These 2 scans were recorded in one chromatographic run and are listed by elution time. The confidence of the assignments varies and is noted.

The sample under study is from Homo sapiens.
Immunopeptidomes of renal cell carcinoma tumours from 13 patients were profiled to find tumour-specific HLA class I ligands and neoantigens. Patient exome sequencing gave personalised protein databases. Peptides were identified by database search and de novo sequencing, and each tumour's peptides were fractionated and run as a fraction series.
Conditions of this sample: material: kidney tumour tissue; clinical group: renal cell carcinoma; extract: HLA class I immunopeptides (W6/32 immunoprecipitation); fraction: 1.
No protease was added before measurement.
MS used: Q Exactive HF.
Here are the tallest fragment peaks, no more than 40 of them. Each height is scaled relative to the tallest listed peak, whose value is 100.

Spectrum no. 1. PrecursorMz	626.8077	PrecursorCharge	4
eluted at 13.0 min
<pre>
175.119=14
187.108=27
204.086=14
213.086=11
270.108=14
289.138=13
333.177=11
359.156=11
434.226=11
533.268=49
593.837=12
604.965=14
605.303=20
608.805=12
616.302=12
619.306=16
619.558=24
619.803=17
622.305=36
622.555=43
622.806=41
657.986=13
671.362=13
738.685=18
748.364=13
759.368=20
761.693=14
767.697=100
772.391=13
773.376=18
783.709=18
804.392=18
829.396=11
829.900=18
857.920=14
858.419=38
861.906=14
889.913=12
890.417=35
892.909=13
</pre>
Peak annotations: none made
Candidate peptides: unknown

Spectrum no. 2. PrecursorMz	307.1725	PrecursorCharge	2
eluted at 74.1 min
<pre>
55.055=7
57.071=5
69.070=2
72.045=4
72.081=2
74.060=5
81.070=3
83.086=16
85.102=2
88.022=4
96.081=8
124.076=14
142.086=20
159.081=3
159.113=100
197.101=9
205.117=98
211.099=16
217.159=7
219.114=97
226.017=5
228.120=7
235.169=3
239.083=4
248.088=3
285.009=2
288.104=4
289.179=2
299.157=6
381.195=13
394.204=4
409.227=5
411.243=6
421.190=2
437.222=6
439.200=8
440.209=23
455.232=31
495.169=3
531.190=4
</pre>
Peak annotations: none made
Candidate peptides: no peptide assigned